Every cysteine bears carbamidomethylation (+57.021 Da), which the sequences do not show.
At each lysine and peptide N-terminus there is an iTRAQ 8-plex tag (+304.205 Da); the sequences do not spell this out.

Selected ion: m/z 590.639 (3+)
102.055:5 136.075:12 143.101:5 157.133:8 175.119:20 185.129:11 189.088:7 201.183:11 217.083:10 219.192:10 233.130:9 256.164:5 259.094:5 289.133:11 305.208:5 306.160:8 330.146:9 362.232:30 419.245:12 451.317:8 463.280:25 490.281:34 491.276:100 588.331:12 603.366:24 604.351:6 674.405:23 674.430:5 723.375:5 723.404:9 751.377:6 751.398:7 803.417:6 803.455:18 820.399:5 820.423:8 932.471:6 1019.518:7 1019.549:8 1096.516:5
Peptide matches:
* GEPYSEEAIALMR | 99%
Modifications: only the fixed ones
Calculated monoisotopic mass: 1768.8972 Da
Share of listed intensity explained: 80%
Bond coverage: 11 of 12
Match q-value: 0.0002
Observed mass: 1768.895 Da
Residues the ladder does not order: S5-E6
Ion assignments:
y1 175.12
y2 306.16
y3 419.25
y4 490.28
y5 603.37
y6 674.41
y7 803.46
y9 1019.52
b1 362.23
b2 491.28
b3 588.33
b4 751.40
b7 1096.52
y2-NH3 289.13
b5-H2O 820.42
a2 463.28
a4 723.40
int(AI-CO) 157.13
int(AI) 185.13
int(SE-CO) 189.09
int(SE) 217.08
int(AIA) 256.16
int(EE) 259.09
imm E 102.06
imm Y 136.08

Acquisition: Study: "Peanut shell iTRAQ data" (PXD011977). Material from Arachis hypogaea was analysed. The sample: run type: fraction series; material: shell; extract: high-pH reversed-phase peptide fraction; itraq channels: mixed treatment conditions. Enzyme: trypsin. The data come from TripleTOF 5600.